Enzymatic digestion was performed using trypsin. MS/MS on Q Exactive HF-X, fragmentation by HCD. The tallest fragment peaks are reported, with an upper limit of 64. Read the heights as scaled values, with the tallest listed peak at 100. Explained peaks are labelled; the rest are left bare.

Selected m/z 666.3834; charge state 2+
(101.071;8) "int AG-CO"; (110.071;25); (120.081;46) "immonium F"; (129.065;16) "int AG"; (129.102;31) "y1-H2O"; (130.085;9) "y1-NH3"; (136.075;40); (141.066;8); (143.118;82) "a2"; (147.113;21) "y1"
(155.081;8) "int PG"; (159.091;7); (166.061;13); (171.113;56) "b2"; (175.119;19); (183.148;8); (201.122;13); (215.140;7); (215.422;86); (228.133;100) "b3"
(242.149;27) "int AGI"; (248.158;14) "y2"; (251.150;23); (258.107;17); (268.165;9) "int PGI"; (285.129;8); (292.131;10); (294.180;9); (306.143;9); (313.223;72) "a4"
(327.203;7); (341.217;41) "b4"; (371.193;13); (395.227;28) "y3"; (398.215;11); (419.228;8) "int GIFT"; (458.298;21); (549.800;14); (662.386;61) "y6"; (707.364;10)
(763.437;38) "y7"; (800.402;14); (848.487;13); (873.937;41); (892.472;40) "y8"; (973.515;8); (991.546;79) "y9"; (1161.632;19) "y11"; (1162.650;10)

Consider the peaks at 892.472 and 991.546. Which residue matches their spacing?
They sit 99.074 apart, and that matches valine (V) (residue mass 99.068).

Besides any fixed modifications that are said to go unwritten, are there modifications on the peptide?
Modifications to report: none.

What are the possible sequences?
VAGIVETPGIFTK
Assignment confidence: very strong, 99%

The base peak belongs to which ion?
Peak at m/z 228.133, assigned b3: the first 3 residues (VAG), charge 1+.

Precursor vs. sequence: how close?
Against the calculated m/z of 666.3821, the error is +1.9 ppm.

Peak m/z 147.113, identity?
For m/z 147.113, the assignment is y1: the last residue (K), charge 1+.

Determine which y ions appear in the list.
y1, y2, y3, y6, y7, y8, y9 and y11.